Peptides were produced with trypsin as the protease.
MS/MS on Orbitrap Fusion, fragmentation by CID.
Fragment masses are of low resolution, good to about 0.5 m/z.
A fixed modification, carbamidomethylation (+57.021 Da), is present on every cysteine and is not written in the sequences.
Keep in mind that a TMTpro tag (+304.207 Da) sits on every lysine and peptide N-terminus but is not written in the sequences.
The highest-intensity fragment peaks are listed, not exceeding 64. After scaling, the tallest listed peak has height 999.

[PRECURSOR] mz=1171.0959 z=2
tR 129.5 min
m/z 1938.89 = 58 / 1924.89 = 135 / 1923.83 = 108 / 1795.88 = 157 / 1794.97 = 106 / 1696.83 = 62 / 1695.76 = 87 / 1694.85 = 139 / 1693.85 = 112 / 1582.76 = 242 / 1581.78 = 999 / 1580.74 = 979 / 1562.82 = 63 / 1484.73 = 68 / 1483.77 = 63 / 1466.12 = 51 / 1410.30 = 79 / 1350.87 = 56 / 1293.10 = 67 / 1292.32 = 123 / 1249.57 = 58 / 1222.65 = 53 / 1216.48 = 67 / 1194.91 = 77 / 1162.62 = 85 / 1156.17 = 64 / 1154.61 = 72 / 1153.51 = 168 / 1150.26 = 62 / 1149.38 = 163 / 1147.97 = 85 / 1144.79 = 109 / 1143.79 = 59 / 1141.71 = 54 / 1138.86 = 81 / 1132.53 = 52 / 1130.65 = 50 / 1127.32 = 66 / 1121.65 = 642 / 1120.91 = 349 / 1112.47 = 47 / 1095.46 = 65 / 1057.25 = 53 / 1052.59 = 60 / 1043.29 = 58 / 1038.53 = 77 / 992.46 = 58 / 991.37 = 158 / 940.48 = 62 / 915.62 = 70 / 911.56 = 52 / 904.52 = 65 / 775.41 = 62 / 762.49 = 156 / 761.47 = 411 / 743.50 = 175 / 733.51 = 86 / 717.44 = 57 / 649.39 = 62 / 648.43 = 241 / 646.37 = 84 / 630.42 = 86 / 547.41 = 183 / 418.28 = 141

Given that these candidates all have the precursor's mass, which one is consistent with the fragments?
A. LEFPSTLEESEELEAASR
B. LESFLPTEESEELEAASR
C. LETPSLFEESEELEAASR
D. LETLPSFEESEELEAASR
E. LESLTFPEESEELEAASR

Option D, LETLPSFEESEELEAASR. How many b and y ions match? 12 for A, 12 for B, 14 for C, 17 for D and 12 for E.

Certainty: confident
Peak labels: 418.28 (b1), 547.41 (b2), 630.42 (b3-H2O), 646.37 (y6), 648.43 (b3), 649.39 (b3+i), 733.51 (a4), 743.50 (b4-H2O), 761.47 (b4), 762.49 (b4+i), 775.41 (y7), 904.52 (y8), 991.37 (y9), 992.46 (y9+i), 1249.57 (y11), 1350.87 (b9), 1483.77 (y13), 1484.73 (y13+i), 1562.82 (y14-H2O), 1580.74 (y14), 1581.78 (y14+i), 1693.85 (y15), 1694.85 (y15+i), 1794.97 (y16), 1923.83 (y17), 1924.89 (y17+i)